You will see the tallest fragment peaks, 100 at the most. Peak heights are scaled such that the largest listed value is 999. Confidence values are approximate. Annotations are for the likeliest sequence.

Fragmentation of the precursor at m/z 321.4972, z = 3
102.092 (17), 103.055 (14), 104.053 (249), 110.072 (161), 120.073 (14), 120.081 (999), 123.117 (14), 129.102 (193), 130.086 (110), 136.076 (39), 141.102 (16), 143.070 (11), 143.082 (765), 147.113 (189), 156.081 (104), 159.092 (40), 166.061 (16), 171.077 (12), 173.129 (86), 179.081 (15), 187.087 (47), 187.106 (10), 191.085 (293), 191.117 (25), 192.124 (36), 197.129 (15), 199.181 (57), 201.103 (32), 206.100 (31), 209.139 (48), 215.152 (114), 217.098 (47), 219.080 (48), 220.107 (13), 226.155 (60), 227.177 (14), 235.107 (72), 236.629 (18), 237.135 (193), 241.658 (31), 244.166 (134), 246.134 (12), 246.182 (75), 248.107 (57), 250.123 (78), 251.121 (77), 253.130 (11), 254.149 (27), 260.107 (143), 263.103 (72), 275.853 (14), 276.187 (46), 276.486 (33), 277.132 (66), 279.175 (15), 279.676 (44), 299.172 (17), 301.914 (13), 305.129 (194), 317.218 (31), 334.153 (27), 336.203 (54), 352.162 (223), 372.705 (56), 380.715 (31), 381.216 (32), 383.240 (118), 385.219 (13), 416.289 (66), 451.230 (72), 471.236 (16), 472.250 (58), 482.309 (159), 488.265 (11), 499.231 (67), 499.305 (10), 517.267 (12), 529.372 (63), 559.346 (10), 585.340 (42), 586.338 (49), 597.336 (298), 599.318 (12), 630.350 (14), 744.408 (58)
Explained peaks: 104.053 [immonium M], 110.072 [immonium H], 120.081 [immonium F], 129.102 [y1-H2O], 130.086 [y1-NH3], 147.113 [y1], 191.085 [a2], 192.124 [y3++], 209.139 [int VH-CO], 219.080 [b2], 235.107 [int FD-CO], 237.135 [int VH], 241.658 [y4++], 246.182 [y2], 263.103 [int FD], 299.172 [y5++], 336.203 [int VHV], 352.162 [int DVH], 372.705 [y6++], 383.240 [y3], 451.230 [int DVHV], 482.309 [y4], 499.231 [int FDVH], 597.336 [y5], 744.408 [y6]
Best hit: SMFDVHVK
Confidence in the match: almost certain
Bond coverage: 6 of 7 | Peptide ends: one end was not made by the enzyme | Stretches of unproven order: S1-M2

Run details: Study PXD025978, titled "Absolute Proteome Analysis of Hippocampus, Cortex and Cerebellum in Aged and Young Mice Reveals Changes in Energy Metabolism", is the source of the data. Species: Mus musculus. The sample: strain: C57BL/10J; extract: SDS lysate, MED FASP LysC and trypsin digest. Proteolytic enzyme: trypsin. The instrument in this experiment was Q Exactive HF; ions were fragmented by HCD.